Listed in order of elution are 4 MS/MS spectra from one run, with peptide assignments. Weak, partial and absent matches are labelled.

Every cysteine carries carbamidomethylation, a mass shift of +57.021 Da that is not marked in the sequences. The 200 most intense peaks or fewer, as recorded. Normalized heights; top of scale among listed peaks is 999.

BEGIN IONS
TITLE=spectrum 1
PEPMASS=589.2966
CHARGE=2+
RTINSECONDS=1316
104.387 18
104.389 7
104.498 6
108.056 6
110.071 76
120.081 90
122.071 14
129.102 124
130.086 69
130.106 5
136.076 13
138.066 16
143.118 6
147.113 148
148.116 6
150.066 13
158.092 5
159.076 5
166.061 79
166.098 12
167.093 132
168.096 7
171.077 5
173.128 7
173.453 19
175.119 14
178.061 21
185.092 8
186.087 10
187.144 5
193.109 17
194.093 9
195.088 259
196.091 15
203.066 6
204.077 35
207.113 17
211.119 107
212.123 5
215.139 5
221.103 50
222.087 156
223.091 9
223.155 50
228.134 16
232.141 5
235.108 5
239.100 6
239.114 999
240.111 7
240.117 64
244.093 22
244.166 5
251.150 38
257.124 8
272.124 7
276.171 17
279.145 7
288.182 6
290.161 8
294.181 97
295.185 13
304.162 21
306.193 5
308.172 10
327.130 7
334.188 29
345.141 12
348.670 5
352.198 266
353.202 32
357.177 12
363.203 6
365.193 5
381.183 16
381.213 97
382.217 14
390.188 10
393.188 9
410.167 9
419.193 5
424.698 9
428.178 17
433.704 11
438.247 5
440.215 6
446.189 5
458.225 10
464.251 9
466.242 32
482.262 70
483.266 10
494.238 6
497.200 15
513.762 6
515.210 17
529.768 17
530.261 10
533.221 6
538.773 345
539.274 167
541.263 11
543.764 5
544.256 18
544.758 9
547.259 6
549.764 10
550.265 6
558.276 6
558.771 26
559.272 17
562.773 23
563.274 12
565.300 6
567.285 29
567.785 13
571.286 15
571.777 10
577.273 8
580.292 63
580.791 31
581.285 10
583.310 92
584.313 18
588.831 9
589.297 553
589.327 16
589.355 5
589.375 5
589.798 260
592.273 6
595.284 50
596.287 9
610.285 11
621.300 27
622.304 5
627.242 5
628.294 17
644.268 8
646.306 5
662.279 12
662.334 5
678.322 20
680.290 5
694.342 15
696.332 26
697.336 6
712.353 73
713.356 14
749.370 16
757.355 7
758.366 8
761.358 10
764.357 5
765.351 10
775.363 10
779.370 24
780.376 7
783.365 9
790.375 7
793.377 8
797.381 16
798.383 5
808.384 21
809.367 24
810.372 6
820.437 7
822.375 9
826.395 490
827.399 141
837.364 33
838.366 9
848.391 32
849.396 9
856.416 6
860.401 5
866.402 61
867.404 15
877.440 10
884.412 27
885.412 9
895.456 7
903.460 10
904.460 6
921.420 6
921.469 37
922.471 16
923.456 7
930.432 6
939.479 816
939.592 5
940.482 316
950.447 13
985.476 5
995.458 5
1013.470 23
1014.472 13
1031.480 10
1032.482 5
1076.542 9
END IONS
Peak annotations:
- Imm-H, 110.071
- Imm-F, 120.081
- y1-H2O, 129.102
- y1-NH3, 130.086
- y1-H2O iso1, 130.106
- y1, 147.113
- y1 iso1, 148.116
- internal SF-CO, 207.113
- a2, 211.119
- a2 iso1, 212.123
- b2-H2O, 221.103
- internal HI-CO, 223.155
- internal IN, 228.134
- internal SF, 235.108
- b2, 239.114
- b2 iso1, 240.117
- internal NE, 244.093
- internal HI, 251.150
- y2-H2O, 276.171
- y2, 294.181
- y2 iso1, 295.185
- internal NET-H2O, 327.130
- b3-H2O, 334.188
- internal NET, 345.141
- b6^2, 348.670
- b3, 352.198
- b3 iso1, 353.202
- internal INE, 357.177
- y3-H2O, 363.203
- internal HIN, 365.193
- y3, 381.213
- y3 iso1, 382.217
- b7-H2O^2, 390.188
- b8-H2O^2, 433.704
- a4, 438.247
- internal NETT, 446.189
- internal INET, 458.225
- y4-H2O, 464.251
- b4, 466.242
- y4, 482.262
- y4 iso1, 483.266
- internal HINE, 494.238
- y9-H2O^2, 529.768
- y9-NH3^2, 530.261
- y9^2, 538.773
- y9^2 iso1, 539.274
- y5-H2O, 565.300
- a5, 567.285
- b5-H2O, 577.273
- p-H2O^2, 580.292
- p-H2O^2 iso1, 580.791
- y5, 583.310
- y5 iso1, 584.313
- p^2, 589.297
- b5, 595.284
- b5 iso1, 596.287
- b6-H2O, 678.322
- y6-H2O, 694.342
- b6, 696.332
- b6 iso1, 697.336
- y6, 712.353
- y6 iso1, 713.356
- b7-H2O, 779.370
- b7-H2O iso1, 780.376
- b7, 797.381
- b7 iso1, 798.383
- y7-H2O, 808.384
- y7-NH3, 809.367
- y7-NH3 iso1, 810.372
- y7, 826.395
- y7 iso1, 827.399
- a8, 856.416
- b8-H2O, 866.402
- b8-H2O iso1, 867.404
- b8, 884.412
- b8 iso1, 885.412
- y8-H2O, 921.469
- y8-H2O iso1, 922.471
- y8, 939.479
- y8 iso1, 940.482
- b9-H2O, 1013.470
- b9-H2O iso1, 1014.472
- b9, 1031.480
- b9 iso1, 1032.482
- y9, 1076.542
Possible peptides:
- THINETTSFK (prob. 99%)
Precursor error: +1.0 ppm
Share of listed intensity explained: 76%
Species: Sulfurospirillum multivorans
Observed mass: 1176.579 Da
Residues the ladder does not order: none

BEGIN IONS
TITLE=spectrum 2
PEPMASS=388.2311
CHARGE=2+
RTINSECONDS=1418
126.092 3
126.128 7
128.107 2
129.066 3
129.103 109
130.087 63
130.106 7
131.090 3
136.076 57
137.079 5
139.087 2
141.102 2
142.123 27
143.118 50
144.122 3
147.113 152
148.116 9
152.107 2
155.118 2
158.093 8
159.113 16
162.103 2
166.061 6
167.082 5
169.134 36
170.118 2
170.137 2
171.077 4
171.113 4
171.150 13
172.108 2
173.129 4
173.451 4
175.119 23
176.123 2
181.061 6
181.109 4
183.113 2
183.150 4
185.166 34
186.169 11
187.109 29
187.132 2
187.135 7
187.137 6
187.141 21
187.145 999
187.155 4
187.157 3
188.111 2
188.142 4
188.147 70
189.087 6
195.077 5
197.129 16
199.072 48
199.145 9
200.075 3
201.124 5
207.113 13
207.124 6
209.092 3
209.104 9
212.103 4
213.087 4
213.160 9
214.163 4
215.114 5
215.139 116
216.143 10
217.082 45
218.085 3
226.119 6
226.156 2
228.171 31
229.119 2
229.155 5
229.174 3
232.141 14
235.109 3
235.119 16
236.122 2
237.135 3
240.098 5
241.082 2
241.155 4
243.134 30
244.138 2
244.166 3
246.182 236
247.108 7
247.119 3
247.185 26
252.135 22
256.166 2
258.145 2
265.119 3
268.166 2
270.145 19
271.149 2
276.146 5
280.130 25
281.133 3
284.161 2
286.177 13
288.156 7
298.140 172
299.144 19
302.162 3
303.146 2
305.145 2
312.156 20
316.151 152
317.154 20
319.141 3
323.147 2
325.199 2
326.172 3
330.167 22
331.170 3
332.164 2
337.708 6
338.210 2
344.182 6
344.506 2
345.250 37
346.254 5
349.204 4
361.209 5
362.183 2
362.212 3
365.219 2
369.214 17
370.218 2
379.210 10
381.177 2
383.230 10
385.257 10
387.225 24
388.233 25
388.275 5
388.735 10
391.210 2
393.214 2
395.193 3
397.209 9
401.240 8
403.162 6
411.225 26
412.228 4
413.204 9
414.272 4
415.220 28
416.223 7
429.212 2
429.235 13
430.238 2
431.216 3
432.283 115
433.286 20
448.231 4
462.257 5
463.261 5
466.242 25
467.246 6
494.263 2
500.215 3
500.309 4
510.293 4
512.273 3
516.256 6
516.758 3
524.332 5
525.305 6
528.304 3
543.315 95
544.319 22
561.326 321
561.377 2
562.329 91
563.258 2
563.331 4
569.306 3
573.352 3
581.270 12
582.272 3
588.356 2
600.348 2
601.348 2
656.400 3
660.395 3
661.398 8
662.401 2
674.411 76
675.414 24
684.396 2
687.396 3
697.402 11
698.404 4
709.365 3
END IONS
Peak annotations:
- y1-H2O, 129.103
- y1-NH3, 130.087
- y1-H2O iso1, 130.106
- y1-NH3 iso1, 131.090
- y1, 147.113
- y1 iso1, 148.116
- internal SV-CO, 159.113
- internal VV-CO, 171.150
- internal SV, 187.109
- a2, 187.145
- internal ES-CO, 189.087
- b2-H2O, 197.129
- internal ES-H2O, 199.072
- internal VV, 199.145
- internal ES-H2O iso1, 200.075
- b2, 215.139
- b2 iso1, 216.143
- internal ES, 217.082
- internal ES iso1, 218.085
- y2-H2O, 228.171
- y2-NH3, 229.155
- y2-H2O iso1, 229.174
- internal LE, 243.134
- internal LE iso1, 244.138
- y2, 246.182
- y2 iso1, 247.185
- internal SVV-H2O, 268.166
- internal SVV, 286.177
- internal ESV-H2O, 298.140
- internal ESV-H2O iso1, 299.144
- internal LES-H2O, 312.156
- internal ESV, 316.151
- internal ESV iso1, 317.154
- b3-H2O, 326.172
- internal LES, 330.167
- internal LES iso1, 331.170
- y6^2, 337.708
- y6^2 iso1, 338.210
- b3, 344.182
- y3, 345.250
- y3 iso1, 346.254
- p^2, 388.233
- p^2 iso1, 388.735
- b4-H2O, 413.204
- y4-H2O, 414.272
- internal ESVV, 415.220
- internal ESVV iso1, 416.223
- internal LESV, 429.235
- internal LESV iso1, 430.238
- b4, 431.216
- y4, 432.283
- y4 iso1, 433.286
- b5-H2O, 512.273
- y5-H2O, 543.315
- y5-H2O iso1, 544.319
- y5, 561.326
- y5 iso1, 562.329
- y5 iso2, 563.331
- y6-H2O, 656.400
- y6, 674.411
- y6 iso1, 675.414
Possible peptides:
- TLESVVK (prob. 99%)
Precursor error: -1.4 ppm
Share of listed intensity explained: 77%
Species: Sulfurospirillum multivorans
Observed mass: 774.448 Da
Residues the ladder does not order: none
Further peaks fit a co-eluting peptide: IVVTDVK, charge 2, m/z 387.24; its peaks: b2 213.160, y3 361.209, y4 462.257, b5 528.304, y6 660.395

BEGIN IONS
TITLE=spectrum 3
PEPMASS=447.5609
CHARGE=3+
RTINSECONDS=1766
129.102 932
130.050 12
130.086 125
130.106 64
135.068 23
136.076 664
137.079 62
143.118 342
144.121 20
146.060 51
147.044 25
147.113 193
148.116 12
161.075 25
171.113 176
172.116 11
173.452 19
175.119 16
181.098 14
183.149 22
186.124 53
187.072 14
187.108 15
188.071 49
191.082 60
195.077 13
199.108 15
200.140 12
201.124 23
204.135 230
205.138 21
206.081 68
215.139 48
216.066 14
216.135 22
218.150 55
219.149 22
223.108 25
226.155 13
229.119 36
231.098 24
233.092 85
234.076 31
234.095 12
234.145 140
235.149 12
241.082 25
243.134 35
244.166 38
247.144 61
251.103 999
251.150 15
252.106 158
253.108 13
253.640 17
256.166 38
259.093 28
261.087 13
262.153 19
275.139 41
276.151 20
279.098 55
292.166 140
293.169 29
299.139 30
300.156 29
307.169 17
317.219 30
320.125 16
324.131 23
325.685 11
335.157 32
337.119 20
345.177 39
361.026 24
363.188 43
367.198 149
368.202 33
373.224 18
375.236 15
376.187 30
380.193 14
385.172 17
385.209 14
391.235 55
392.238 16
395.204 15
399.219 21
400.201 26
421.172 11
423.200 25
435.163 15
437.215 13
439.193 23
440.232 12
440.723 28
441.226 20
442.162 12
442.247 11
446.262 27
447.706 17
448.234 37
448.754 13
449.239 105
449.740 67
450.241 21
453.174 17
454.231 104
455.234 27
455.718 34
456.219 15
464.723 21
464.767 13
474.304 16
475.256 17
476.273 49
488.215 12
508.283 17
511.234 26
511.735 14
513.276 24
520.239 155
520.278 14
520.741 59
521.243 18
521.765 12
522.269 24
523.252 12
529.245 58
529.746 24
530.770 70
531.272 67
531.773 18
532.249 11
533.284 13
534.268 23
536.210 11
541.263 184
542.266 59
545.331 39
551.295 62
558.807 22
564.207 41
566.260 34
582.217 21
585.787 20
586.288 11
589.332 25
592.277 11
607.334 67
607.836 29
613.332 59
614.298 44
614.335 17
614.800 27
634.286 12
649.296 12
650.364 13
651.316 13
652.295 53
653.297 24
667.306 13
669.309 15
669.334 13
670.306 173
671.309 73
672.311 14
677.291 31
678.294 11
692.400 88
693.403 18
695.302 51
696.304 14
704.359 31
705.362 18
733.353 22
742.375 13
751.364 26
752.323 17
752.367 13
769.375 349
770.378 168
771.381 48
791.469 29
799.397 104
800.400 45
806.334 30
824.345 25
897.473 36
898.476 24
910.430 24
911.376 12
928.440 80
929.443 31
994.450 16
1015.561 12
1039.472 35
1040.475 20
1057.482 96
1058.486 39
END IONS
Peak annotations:
- y1-H2O, 129.102
- y1-NH3, 130.086
- y1-H2O iso1, 130.106
- a2, 143.118
- a2 iso1, 144.121
- y1, 147.113
- y1 iso1, 148.116
- b2, 171.113
- b2 iso1, 172.116
- y2-H2O, 216.135
- y2, 234.145
- y2 iso1, 235.149
- internal GIE, 300.156
- y5^2, 307.169
- internal GEH, 324.131
- y3-H2O, 345.177
- y3, 363.188
- internal EHI, 380.193
- y7^2, 400.201
- internal GEHI, 437.215
- internal EGEH, 453.174
- y8-H2O^2, 455.718
- y8-H2O^2 iso1, 456.219
- y8^2, 464.723
- y4, 476.273
- y9-H2O^2, 520.239
- y9-H2O^2 iso1, 520.741
- y9-H2O^2 iso2, 521.243
- y9^2, 529.245
- y9^2 iso1, 529.746
- y10^2, 585.787
- y10^2 iso1, 586.288
- y5, 613.332
- y11^2, 614.298
- y5 iso1, 614.335
- y11^2 iso1, 614.800
- y6, 742.375
- y7, 799.397
- y7 iso1, 800.400
- y8-H2O, 910.430
- y8, 928.440
- y8 iso1, 929.443
- y9-H2O, 1039.472
- y9-H2O iso1, 1040.475
- y9, 1057.482
- y9 iso1, 1058.486
Possible peptides:
- LGIEEGEHIESK (prob. 99%)
Precursor error: -0.8 ppm
Share of listed intensity explained: 32%
Observed mass: 1339.661 Da
Residues the ladder does not order: none
Further peaks fit a co-eluting peptide: KPTSHVFVEVAK, charge 3, m/z 447.92; its peaks: y2 218.150, b2 226.155, y3 317.219, y4 446.262, y5 545.331, b5 551.295, b6 650.364, y6 692.400, y7 791.469, y9 1015.561

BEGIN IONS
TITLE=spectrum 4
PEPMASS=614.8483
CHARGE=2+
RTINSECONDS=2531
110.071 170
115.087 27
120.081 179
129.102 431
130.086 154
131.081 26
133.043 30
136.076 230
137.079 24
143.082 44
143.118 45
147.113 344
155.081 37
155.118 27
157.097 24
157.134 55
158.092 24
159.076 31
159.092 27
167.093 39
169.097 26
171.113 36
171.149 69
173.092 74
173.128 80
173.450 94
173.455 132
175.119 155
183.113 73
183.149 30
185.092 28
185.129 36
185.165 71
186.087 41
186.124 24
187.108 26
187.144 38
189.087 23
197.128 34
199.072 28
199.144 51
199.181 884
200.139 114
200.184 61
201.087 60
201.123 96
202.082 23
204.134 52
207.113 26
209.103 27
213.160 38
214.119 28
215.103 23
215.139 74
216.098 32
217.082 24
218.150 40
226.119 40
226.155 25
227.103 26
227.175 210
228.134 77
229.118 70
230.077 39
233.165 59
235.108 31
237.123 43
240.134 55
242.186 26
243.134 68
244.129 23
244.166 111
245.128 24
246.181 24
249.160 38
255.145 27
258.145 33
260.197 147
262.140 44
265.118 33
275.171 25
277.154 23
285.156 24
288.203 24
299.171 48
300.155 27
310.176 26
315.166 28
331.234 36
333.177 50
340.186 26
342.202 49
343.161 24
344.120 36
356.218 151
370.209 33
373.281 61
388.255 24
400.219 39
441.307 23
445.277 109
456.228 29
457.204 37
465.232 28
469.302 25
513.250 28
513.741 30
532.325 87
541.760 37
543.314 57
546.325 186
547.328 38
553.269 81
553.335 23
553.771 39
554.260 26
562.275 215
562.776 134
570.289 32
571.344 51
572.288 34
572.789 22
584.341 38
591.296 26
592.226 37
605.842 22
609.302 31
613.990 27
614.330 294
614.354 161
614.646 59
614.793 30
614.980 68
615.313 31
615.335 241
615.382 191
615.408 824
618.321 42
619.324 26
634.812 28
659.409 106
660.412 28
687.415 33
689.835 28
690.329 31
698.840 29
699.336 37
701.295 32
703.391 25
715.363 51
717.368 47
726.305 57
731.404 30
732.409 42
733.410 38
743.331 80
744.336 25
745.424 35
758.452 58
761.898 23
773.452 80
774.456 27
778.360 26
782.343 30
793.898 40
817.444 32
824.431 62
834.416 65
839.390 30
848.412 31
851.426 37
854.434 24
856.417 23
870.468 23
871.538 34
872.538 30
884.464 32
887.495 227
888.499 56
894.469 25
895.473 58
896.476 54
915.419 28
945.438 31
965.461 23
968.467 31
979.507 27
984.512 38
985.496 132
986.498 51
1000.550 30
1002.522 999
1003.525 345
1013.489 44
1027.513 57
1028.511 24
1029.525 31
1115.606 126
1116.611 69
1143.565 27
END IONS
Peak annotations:
- y1-H2O, 129.102
- y1-NH3, 130.086
- y1, 147.113
- internal AI-CO, 157.134
- internal NA-CO, 158.092
- internal AI, 185.129
- internal NA, 186.087
- internal LT-CO, 187.144
- internal LT-H2O, 197.128
- a2, 199.181
- internal NL-CO, 200.139
- a2 iso1, 200.184
- internal ID-CO, 201.123
- internal DN-CO, 202.082
- internal LT, 215.139
- internal TN, 216.098
- b2, 227.175
- internal NL, 228.134
- internal ID, 229.118
- internal DN, 230.077
- y2-H2O, 242.186
- y2, 260.197
- internal NAI, 299.171
- y3, 331.234
- b3, 342.202
- internal IDN, 343.161
- internal DNN, 344.120
- internal LTNA, 400.219
- y4, 445.277
- internal IDNN, 457.204
- y5, 546.325
- y5 iso1, 547.328
- b5, 570.289
- p-H2O^2, 605.842
- y6, 659.409
- y6 iso1, 660.412
- y7, 773.452
- y7 iso1, 774.456
- y8-NH3, 870.468
- y8, 887.495
- y8 iso1, 888.499
- y9-H2O, 984.512
- y9-NH3, 985.496
- y9-NH3 iso1, 986.498
- y9, 1002.522
- y9 iso1, 1003.525
- y10, 1115.606
- y10 iso1, 1116.611
Possible peptides:
- IIDNNLTNAIK (prob. 50%)
- LIDNNLTNAIK (prob. 50%)
Mass alone cannot separate the I and L versions.
Observed mass: 1227.682 Da

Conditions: Organisms in this study: Sulfurospirillum multivorans and Sulfurospirillum cavolei NBRC 109482. Sample conditions: material: cells; extract: crude extract, short SDS gel cleanup. Digestion protease: trypsin. For these measurements the instrument was Orbitrap Fusion and fragmentation was done by HCD.